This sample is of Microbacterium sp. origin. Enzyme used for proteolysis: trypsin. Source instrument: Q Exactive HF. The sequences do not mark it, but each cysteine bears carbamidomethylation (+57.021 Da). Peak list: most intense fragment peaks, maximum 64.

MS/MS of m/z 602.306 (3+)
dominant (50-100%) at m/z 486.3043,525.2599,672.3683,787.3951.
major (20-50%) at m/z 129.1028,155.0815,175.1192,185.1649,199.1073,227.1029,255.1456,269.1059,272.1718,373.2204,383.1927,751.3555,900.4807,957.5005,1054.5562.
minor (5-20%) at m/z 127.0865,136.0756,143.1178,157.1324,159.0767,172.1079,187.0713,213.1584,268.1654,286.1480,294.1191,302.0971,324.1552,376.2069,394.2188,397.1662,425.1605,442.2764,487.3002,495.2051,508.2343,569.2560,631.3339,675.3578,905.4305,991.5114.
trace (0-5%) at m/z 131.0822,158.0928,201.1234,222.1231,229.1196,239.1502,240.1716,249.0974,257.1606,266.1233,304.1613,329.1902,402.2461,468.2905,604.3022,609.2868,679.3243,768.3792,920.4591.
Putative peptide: KQHMPEPGLDADLTPR (prob. 99%)
PTMs: none
Formula: C77H125N23O25S
Theoretical neutral mass: 1803.8938 Da
Matched intensity: 79%
Bonds covered: 12 of 15
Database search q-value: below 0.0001
Order not fixed by the main ion series: K1-Q2, P5-E6, A11-D12
Fragment annotation: 787.3951 (y7+), 486.3043 (y4+), 672.3683 (y6+), 525.2599 (b4+), 1054.5562 (y10+), 957.5005 (y9+), 155.0815 (int PG), 227.1029 (int PE), 751.3555 (b6+), 175.1192 (y1+), 383.1927 (int PGLD), 269.1059 (int HM), 272.1718 (y2+), 255.1456 (y2-NH3+), 900.4807 (y8+), 199.1073 (int TP), 373.2204 (y3+), 159.0767 (int DA-CO), 394.2188 (b3+), 905.4305 (b8+), 268.1654 (int PGL), 397.1662 (int QHM), 376.2069 (b3-H2O+), 324.1552 (int PEP), 495.2051 (int HMPE), 127.0865 (int PG-CO), 508.2343 (b4-NH3+), 187.0713 (int DA), 569.2560 (int PGLDAD), 302.0971 (int DAD), 468.2905 (y4-H2O+), 201.1234 (int LD-CO), 229.1196 (int LD), 266.1233 (int QH), 609.2868 (int PEPGLD), 239.1502 (b2-H2O+), 158.0928 (y1-NH3+), 257.1606 (b2+), 604.3022 (b5-H2O+)